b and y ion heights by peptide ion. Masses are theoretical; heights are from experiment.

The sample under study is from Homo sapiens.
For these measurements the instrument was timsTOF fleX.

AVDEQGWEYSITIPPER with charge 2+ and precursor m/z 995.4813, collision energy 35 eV
401.214 24 y(3)
498.267 100 y(4)
600.262 23 b(6)
712.399 12 y(6)
912.515 6 y(8)
915.384 35 b(8)
1075.578 16 y(9)
1078.448 11 b(9)
1278.564 13 b(11)
1492.695 58 b(13)

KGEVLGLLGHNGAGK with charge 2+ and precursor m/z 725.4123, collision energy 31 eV
414.235 39 b(4)
446.236 100 y(5)
527.319 80 b(5)
753.400 49 y(8)
866.484 69 y(9)
923.506 44 y(10)
1036.590 67 y(11)

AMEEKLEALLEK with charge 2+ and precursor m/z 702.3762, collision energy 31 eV
332.127 82 b(3)
389.239 65 y(3)
461.170 52 b(4)
502.324 86 y(4)
573.361 77 y(5)
589.265 58 b(5)
702.349 100 b(6)
702.403 64 y(6)
815.487 28 y(7)
902.429 53 b(8)
943.582 45 y(8)
1015.513 48 b(9)
1072.625 42 y(9)
1128.597 58 b(10)
1201.667 47 y(10)
1257.640 21 b(11)

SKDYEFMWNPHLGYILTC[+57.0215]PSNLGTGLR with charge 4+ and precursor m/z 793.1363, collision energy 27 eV
345.224 56 y(3)
365.714 64 y(7)++
446.272 53 y(4)
457.756 70 y(9)++
503.294 63 y(5)
537.772 100 y(10)++
588.296 84 y(11)++
616.378 45 y(6)
644.838 42 y(12)++
730.421 6 y(7)
774.851 6 b(12)++
817.453 20 y(8)
884.893 55 b(14)++
901.376 40 b(7)
914.505 83 y(9)
941.435 60 b(15)++
997.977 88 b(16)++
1048.501 61 b(17)++
1074.536 54 y(10)
1087.455 22 b(8)
1128.516 71 b(18)++
1175.584 14 y(11)
1277.580 50 b(21)++

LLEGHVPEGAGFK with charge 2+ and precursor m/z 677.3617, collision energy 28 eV
550.298 100 b(5)
649.367 97 b(6)
705.357 85 y(7)
804.425 64 y(8)
998.505 68 y(10)

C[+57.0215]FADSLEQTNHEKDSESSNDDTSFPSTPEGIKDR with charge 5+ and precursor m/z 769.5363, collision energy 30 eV
308.106 48 b(2)
379.143 32 b(3)
407.725 73 y(7)++
458.248 37 y(8)++
494.170 36 b(4)
550.291 100 y(10)++
588.346 33 y(5)
623.825 40 y(11)++
667.341 38 y(12)++
694.286 10 b(6)
717.389 32 y(6)
717.865 70 y(13)++
814.442 31 y(7)
823.329 5 b(7)
832.892 56 y(15)++
933.429 40 y(17)++
951.388 19 b(8)
976.945 37 y(18)++
1002.521 11 y(9)
1033.424 40 b(18)++
1041.467 70 y(19)++
1099.574 6 y(10)

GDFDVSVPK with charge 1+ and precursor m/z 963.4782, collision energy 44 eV
343.234 100 y(3)
430.266 87 y(4)
435.151 60 b(4)
534.219 65 b(5)
621.251 57 b(6)
720.320 37 b(7)
791.430 58 y(7)

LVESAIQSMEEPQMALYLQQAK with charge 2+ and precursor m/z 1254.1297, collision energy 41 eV
474.267 100 y(4)
500.271 88 b(5)
741.414 92 b(7)
863.499 14 y(7)
934.536 32 y(8)
1290.688 22 y(11)

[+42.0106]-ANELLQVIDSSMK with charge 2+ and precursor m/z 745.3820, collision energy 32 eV
567.244 53 y(5)
680.328 19 y(6)
810.436 100 b(7)
907.455 59 y(8)
923.520 77 b(8)
1343.651 37 b(12)

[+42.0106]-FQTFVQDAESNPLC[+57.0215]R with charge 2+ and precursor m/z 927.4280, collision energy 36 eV
335.150 93 y(2)
566.261 100 b(4)
793.388 57 b(6)
875.404 90 y(7)
979.452 48 b(8)
1061.468 78 y(9)

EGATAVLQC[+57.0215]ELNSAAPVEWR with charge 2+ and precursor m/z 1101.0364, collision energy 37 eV
490.241 34 y(3)
529.262 72 b(6)
642.346 89 b(7)
686.362 100 y(5)
757.399 57 y(6)
770.404 37 b(8)
828.436 57 y(7)
915.468 61 y(8)
930.435 47 b(9)
1142.595 41 y(10)
1444.674 53 b(14)
1559.727 11 y(13)

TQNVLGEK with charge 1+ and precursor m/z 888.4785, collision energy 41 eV
344.156 87 b(3)
443.225 71 b(4)
446.261 30 y(4)
545.329 44 y(5)
556.309 100 b(5)
659.372 80 y(6)
742.373 30 b(7)

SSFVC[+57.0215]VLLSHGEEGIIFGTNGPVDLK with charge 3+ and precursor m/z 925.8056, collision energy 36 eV
260.197 56 y(2)
421.208 66 b(4)
524.277 90 y(10)++
571.345 72 y(5)
580.819 64 y(11)++
628.366 81 y(6)
680.307 37 b(6)
751.851 100 b(14)++
793.391 62 b(7)
794.914 49 y(15)++
808.393 91 b(15)++
843.457 70 y(8)
864.935 39 b(16)++
900.479 39 y(9)
906.475 71 b(8)
938.469 10 b(17)++
966.980 39 b(18)++
1047.547 72 y(10)
1048.555 51 y(20)++
1160.631 34 y(11)
1178.104 31 y(22)++
1502.694 29 b(14)

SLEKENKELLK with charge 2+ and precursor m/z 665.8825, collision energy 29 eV
201.123 100 b(2)
373.281 52 y(3)
502.324 31 y(4)
873.504 52 y(7)
958.484 43 b(8)
1001.599 10 y(8)
1130.642 95 y(9)
1184.652 9 b(10)